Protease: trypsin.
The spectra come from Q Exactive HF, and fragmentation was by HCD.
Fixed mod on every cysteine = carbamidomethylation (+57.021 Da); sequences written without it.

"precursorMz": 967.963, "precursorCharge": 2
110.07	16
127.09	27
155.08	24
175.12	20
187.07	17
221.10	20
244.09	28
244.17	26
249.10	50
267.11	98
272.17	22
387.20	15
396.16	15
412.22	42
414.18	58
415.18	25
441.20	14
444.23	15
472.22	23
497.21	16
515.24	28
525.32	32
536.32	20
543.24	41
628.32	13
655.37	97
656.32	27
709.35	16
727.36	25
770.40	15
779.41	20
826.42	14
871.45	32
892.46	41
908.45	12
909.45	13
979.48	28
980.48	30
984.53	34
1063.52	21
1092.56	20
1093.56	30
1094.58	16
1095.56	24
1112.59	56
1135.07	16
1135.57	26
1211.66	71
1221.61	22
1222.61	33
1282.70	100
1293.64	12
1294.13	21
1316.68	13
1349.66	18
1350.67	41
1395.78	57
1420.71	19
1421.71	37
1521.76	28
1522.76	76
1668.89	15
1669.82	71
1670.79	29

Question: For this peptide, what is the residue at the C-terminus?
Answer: R, that is, arginine.

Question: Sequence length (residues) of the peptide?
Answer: A total of 16 residues.

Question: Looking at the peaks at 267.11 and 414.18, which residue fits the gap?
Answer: Between the peaks lies a gap of 147.07, matching phenylalanine (F), for which the residue mass is 147.07.

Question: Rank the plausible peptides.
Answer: EHFTAQELAEQDTFLR (99%)

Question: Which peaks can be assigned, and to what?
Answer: 110.07 -> immonium H | 175.12 -> y1 | 249.10 -> b2-H2O | 267.11 -> b2 | 396.16 -> b3-H2O | 414.18 -> b3 | 497.21 -> b4-H2O | 536.32 -> y4 | 779.41 -> y6 | 908.45 -> y7 | 909.45 -> y7 isotope | 979.48 -> y8 | 980.48 -> y8 isotope | 1092.56 -> y9 | 1221.61 -> y10 | 1349.66 -> y11 | 1420.71 -> y12 | 1521.76 -> y13